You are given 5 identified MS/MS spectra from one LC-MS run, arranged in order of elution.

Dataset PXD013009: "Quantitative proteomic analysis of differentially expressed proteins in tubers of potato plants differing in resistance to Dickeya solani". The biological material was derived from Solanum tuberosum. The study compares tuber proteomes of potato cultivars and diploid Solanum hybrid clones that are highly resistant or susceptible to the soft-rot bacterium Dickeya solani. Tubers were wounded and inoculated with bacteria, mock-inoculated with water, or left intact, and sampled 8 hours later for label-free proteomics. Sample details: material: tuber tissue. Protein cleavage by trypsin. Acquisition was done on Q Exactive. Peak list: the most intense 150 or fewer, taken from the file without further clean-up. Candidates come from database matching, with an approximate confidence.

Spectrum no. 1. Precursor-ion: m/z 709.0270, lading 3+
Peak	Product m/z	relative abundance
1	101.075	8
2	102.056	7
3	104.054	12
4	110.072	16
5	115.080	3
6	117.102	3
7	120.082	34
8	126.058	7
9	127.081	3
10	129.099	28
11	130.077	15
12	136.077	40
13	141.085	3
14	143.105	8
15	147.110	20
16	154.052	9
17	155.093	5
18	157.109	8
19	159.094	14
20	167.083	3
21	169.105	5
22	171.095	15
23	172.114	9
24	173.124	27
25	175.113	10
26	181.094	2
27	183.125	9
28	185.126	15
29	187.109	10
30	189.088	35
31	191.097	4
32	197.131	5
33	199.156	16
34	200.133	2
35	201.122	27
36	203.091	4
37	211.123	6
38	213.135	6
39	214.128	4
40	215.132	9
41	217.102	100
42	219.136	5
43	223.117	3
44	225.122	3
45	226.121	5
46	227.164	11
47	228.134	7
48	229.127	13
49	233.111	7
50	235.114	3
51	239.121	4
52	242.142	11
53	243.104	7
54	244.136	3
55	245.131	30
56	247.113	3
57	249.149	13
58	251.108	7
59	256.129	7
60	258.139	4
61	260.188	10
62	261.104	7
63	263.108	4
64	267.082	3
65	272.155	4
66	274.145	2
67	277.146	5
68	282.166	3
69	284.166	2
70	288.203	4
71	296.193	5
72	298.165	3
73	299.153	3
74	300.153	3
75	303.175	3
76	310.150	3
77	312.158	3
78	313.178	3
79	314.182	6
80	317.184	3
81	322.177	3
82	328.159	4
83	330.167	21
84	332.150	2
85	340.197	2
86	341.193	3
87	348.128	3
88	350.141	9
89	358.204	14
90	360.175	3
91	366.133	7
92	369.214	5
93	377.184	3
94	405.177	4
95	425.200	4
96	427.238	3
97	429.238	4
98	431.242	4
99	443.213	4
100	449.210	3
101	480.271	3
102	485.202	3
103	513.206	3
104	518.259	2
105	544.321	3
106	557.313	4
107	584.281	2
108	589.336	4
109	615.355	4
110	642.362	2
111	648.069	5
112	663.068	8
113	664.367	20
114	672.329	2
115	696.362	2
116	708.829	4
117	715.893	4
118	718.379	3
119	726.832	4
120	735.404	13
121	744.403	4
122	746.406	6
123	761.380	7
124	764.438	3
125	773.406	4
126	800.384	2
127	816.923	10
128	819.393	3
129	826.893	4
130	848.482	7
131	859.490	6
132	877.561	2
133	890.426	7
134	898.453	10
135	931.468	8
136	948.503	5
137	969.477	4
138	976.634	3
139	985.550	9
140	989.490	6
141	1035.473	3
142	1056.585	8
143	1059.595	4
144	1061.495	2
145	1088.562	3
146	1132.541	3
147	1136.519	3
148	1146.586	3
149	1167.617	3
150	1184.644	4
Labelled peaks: 664.367 y6, 735.404 y7 +A, 848.482 y8 +L, 985.550 y9 +H, 1056.585 y10 +A, 1184.644 y11 +Q, 642.362 y12++ +V, 715.893 y13++ +F, 773.406 y14++ +D, 816.923 y15++ +S, 898.453 y16++ +Y, 330.167 b3 +SEI, 718.379 y7-NH3, 1167.617 y11-NH3, 312.158 b3-H2O, 189.088 a2, 256.129 int(APS), 369.214 int(LAPS), 405.177 int(PSGY), 518.259 int(PSGYL), 102.056 imm. E, 110.072 imm. H, 120.082 imm. F, 136.077 imm. Y
Peptide call: SEIYSDFVQAHLAPSGYLK, probability 0.98
Calculated monoisotopic mass: 2124.0528 Da; Explained intensity: 24%; Backbone bonds with an ion: 11 of 18

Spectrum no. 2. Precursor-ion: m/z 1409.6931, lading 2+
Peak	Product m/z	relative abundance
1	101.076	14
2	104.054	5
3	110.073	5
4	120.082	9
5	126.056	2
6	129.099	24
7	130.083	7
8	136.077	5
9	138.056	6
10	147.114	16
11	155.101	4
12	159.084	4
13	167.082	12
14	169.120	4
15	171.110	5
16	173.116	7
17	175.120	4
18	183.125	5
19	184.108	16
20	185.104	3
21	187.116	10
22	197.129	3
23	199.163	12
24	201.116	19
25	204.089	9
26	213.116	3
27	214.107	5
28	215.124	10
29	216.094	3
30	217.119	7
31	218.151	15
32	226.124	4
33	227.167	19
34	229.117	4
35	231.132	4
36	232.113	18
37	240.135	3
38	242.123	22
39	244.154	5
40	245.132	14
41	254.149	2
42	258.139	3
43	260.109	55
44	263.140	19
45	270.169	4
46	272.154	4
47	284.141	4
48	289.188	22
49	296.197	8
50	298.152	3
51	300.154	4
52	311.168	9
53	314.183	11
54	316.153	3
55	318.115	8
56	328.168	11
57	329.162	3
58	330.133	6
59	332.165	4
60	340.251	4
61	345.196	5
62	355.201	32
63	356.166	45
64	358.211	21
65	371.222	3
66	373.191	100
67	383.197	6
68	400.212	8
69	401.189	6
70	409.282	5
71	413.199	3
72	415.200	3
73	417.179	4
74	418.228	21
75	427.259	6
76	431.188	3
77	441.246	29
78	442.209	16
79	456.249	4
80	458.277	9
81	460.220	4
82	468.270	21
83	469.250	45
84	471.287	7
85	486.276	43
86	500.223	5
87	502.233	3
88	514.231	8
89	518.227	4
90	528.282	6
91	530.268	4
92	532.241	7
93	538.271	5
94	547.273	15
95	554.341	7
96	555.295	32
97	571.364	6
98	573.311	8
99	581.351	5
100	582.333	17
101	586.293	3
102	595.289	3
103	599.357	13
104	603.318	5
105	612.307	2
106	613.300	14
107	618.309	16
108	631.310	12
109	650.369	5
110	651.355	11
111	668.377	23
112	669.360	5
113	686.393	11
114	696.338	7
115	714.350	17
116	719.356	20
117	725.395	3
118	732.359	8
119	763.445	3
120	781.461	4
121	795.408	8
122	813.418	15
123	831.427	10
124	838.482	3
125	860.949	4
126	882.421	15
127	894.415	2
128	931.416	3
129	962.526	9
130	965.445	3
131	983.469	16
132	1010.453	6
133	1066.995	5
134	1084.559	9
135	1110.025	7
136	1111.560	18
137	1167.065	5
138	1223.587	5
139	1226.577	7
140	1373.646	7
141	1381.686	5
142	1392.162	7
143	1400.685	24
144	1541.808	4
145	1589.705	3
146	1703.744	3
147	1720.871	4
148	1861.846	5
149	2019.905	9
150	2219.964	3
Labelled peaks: 147.114 y1 +K, 218.151 y2 +A, 289.188 y3 +A, 418.228 y4 +E, 547.273 y5 +E, 618.309 y6 +A, 719.356 y7 +T, 882.421 y8 +Y, 983.469 y9 +T, 1111.560 y10 +K, 1226.577 y11 +D, 1373.646 y12 +F, 1589.705 y14 +SE, 1703.744 y15 +N, 1861.846 y17 +GT, 931.416 y17++, 2019.905 y19 +GT, 1010.453 y19++, 1066.995 y20++ +L, 1167.065 y22++ +LS, 1223.587 y23++ +L, 260.109 b2 +QM, 373.191 b3 +L, 486.276 b4 +L, 599.357 b5 +L, 686.393 b6 +S, 400.212 y4-H2O, 965.445 y9-H2O, 894.415 y16-NH3++, 356.166 b3-NH3, 468.270 b4-H2O, 469.250 b4-NH3, 581.351 b5-H2O, 582.333 b5-NH3, 668.377 b6-H2O, 669.360 b6-NH3, 781.461 b7-H2O, 838.482 b8-H2O, 232.113 a2, 345.196 a3, 458.277 a4, 571.364 a5, 1400.685 parent-H2O++, 245.132 int(ML), 104.054 imm. M, 120.082 imm. F, 136.077 imm. Y
Peptide call: QMLLLSLGTGTNSEFDKTYTAEEAAK, probability 0.99
Calculated monoisotopic mass: 2817.3742 Da; Explained intensity: 48%; Backbone bonds with an ion: 21 of 25

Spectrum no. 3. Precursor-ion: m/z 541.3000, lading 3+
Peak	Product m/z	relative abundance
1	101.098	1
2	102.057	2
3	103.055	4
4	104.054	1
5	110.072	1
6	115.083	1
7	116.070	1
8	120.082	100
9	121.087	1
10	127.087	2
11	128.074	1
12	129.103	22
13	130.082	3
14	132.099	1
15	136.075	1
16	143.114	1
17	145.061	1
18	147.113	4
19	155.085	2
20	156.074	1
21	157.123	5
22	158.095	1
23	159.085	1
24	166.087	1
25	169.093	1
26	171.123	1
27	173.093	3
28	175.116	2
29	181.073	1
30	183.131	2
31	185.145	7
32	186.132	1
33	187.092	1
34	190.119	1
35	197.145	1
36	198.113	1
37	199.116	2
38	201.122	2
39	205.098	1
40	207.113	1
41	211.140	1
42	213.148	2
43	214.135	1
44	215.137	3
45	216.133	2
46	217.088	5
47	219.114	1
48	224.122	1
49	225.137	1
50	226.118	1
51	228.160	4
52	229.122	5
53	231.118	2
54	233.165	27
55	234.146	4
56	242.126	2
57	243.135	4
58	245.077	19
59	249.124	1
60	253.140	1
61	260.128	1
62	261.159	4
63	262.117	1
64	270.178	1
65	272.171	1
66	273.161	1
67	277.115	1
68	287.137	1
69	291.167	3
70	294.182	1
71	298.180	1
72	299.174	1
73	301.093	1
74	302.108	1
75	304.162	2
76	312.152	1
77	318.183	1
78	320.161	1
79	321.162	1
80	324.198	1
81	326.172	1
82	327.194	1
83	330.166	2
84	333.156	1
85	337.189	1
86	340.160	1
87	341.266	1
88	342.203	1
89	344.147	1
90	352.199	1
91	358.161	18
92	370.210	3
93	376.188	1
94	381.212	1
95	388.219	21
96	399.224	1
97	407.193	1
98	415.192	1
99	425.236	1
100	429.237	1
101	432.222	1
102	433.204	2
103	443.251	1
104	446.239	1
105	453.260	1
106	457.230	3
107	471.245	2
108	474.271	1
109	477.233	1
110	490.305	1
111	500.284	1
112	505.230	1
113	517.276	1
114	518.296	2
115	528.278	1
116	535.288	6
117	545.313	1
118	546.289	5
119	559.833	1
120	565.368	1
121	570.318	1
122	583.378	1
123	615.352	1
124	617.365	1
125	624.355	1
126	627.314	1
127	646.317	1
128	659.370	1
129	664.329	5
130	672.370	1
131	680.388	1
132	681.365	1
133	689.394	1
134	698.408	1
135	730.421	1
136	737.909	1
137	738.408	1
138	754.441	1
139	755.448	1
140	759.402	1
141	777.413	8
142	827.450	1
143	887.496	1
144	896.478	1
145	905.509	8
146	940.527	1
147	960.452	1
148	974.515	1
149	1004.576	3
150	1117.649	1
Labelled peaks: 147.113 y1 +K, 234.146 y2 +S, 291.167 y3 +G, 388.219 y4 +P, 535.288 y5 +F, 664.329 y6 +E, 777.413 y7 +I, 905.509 y8 +K, 453.260 y8++, 1004.576 y9 +V, 681.365 y12++ +DEL, 737.909 y13++ +L, 261.159 b2 +FL, 376.188 b3 +D, 505.230 b4 +E, 129.103 y1-H2O, 216.133 y2-H2O, 370.210 y4-H2O, 517.276 y5-H2O, 646.317 y6-H2O, 759.402 y7-H2O, 887.496 y8-H2O, 672.370 y12-H2O++, 233.165 a2, 477.233 a4, 145.061 int(GS), 215.137 int(EL-CO), 243.135 int(EL), 245.077 int(DE), 342.203 int(ELV), 358.161 int(LDE), 457.230 int(DELV), 471.245 int(LDEL), 518.296 int(KIEF), 120.082 imm. F, 121.087 imm. F iso1, 738.408 y13++ iso1
Peptide call: FLDELVKIEFPGSK, probability 0.99
Calculated monoisotopic mass: 1620.8763 Da; Explained intensity: 71%; Backbone bonds with an ion: 13 of 13

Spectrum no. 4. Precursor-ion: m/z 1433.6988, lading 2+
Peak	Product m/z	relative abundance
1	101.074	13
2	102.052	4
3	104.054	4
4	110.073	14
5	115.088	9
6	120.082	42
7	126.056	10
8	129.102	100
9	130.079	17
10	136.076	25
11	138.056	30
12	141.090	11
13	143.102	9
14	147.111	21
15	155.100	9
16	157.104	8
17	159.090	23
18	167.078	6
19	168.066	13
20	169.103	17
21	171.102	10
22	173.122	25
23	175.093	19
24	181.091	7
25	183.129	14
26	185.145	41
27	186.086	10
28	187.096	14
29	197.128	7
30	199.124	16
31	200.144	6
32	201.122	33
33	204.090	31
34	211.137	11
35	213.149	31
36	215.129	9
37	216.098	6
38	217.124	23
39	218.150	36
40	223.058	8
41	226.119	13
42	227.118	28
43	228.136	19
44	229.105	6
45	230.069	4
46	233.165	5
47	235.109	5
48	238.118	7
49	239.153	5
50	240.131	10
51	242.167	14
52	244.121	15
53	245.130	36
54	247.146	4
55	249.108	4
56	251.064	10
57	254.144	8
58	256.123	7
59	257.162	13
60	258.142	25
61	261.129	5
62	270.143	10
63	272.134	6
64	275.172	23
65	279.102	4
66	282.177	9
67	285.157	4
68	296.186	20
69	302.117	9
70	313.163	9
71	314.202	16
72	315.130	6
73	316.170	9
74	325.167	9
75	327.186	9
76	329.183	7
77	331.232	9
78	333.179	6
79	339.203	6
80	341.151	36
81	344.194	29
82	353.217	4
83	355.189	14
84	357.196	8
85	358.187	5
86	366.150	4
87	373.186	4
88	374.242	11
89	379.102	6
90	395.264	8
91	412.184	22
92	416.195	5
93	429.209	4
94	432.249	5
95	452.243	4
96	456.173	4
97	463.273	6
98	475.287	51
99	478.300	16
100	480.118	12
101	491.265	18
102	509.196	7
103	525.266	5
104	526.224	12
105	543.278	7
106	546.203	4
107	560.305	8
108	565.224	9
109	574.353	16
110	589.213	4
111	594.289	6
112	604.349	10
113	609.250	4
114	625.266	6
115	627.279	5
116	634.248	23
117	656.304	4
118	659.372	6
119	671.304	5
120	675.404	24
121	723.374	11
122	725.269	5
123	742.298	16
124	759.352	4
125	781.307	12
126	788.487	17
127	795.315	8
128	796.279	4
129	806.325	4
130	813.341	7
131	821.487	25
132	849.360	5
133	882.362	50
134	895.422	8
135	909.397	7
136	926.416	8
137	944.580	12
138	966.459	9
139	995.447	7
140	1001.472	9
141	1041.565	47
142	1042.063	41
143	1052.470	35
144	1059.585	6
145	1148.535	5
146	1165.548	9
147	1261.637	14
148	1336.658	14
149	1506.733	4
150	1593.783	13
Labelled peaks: 147.111 y1 +K, 275.172 y2 +Q, 374.242 y3 +V, 475.287 y4 +T, 574.353 y5 +V, 675.404 y6 +T, 788.487 y7 +L, 944.580 y9 +GV, 1059.585 y10 +D, 1336.658 y12 +C[+45.9877]Q, 1593.783 y15 +SAV, 235.109 b2 +FS, 759.352 b7, 129.102 y1-H2O, 257.162 y2-H2O, 258.142 y2-NH3, 671.304 b6-NH3, 120.082 imm. F
Peptide call: FSLPENANTDAISAVC[+45.9877]QDGVLTVTVQK, probability 0.90
Calculated monoisotopic mass: 2865.3888 Da; Explained intensity: 20%; Backbone bonds with an ion: 13 of 26

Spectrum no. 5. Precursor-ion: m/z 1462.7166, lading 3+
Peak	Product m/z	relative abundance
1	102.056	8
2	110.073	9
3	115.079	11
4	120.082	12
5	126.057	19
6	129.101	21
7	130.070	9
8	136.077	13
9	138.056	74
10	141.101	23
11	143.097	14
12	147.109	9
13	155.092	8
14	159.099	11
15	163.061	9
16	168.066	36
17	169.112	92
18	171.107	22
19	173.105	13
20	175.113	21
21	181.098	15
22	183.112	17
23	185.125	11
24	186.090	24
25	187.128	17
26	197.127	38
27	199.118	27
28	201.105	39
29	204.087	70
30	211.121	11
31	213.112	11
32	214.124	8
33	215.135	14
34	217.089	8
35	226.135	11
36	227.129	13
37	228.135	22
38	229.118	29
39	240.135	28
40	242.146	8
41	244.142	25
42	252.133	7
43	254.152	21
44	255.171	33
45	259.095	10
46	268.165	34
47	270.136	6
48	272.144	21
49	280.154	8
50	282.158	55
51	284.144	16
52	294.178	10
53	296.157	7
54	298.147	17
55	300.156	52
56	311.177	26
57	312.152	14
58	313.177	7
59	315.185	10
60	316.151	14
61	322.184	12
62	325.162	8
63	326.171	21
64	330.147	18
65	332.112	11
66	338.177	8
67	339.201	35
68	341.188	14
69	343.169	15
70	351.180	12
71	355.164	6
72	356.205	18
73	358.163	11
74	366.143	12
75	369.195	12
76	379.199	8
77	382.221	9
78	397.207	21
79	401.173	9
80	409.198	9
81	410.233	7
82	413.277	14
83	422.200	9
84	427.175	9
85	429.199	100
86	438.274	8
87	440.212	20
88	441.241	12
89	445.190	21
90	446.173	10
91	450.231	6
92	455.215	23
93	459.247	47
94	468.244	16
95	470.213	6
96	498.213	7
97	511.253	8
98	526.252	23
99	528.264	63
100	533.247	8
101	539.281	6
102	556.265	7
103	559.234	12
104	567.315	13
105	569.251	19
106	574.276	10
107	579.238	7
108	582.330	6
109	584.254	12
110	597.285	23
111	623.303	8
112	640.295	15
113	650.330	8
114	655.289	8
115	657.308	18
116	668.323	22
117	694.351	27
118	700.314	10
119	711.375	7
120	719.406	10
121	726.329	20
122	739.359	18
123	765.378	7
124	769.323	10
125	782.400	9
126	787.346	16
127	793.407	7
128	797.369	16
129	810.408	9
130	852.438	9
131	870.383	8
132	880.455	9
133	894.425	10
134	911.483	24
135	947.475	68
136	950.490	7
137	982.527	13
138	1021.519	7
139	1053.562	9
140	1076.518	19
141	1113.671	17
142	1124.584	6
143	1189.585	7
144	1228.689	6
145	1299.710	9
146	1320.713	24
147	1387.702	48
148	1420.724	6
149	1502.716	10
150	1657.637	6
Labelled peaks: 322.184 y2 +FR, 459.247 y3 +H, 574.276 y4 +D, 947.475 y7 +PYL, 1076.518 y8 +E, 1189.585 y9 +L, 1387.702 y11 +PT, 694.351 y11++, 1502.716 y12 +D, 255.171 b2 +[+42.0106]-VL, 700.314 b6, 787.346 b7 +S, 556.265 y4-H2O, 870.383 b8-H2O, 102.056 imm. E, 110.073 imm. H, 120.082 imm. F, 136.077 imm. Y
Peptide call: [+42.0106]-VLTDDNSTM[+15.9949]APLEEDVKTENIGLLNLDPTLEPYLDHFR, probability 0.90
Calculated monoisotopic mass: 4385.1261 Da; Explained intensity: 14%; Backbone bonds with an ion: 11 of 37